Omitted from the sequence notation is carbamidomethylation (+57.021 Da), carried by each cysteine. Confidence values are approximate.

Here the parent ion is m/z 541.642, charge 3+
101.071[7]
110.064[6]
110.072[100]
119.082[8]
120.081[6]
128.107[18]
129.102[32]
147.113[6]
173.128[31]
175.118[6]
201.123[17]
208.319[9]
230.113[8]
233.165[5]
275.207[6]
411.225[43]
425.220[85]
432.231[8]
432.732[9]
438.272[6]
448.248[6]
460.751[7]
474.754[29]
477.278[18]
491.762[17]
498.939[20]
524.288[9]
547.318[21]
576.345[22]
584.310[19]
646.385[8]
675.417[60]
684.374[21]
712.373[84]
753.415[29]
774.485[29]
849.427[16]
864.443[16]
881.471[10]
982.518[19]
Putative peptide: RLAQDGAHVVVSSRK (high, 99%)
Elemental formula: C68H119N25O21
Matched intensity: 61%
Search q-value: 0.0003
Protein: Dehydrogenase/reductase SDR family member 4 (DHRS4, Q9BTZ2)
Species: Homo sapiens
Assignments:
101.071[7] <Q immonium>
110.064[6] <none>
110.072[100] <H immonium>
119.082[8] <none>
120.081[6] <none>
128.107[18] <none>
129.102[32] <y1-H2O>
147.113[6] <y1>
173.128[31] <none>
175.118[6] <none>
201.123[17] <none>
208.319[9] <none>
230.113[8] <none>
233.165[5] <none>
275.207[6] <none>
411.225[43] <none>
425.220[85] <b8++>
432.231[8] <none>
432.732[9] <none>
438.272[6] <none>
448.248[6] <none>
460.751[7] <none>
474.754[29] <b9++>
477.278[18] <y4>
491.762[17] <none>
498.939[20] <none>
524.288[9] <b10++>
547.318[21] <none>
576.345[22] <y5>
584.310[19] <b5>
646.385[8] <none>
675.417[60] <y6>
684.374[21] <a7>
712.373[84] <b7>
753.415[29] <none>
774.485[29] <y7>
849.427[16] <b8>
864.443[16] <none>
881.471[10] <none>
982.518[19] <none>
Probably co-isolated: VTQSDLYKK/2 at m/z 541.30, with b2 201.123, y2 275.207, y3 438.272, y6 753.415, y7 881.471, y8 982.518

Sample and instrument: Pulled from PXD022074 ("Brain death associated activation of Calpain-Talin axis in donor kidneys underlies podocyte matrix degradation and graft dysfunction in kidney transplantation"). The sample analysed here came from Homo sapiens. Recorded for this sample: run type: fraction series; material: kidney cortex biopsy, pooled; fraction: gel slice 18. Proteins were proteolysed with trypsin. MS/MS acquired on Q Exactive HF.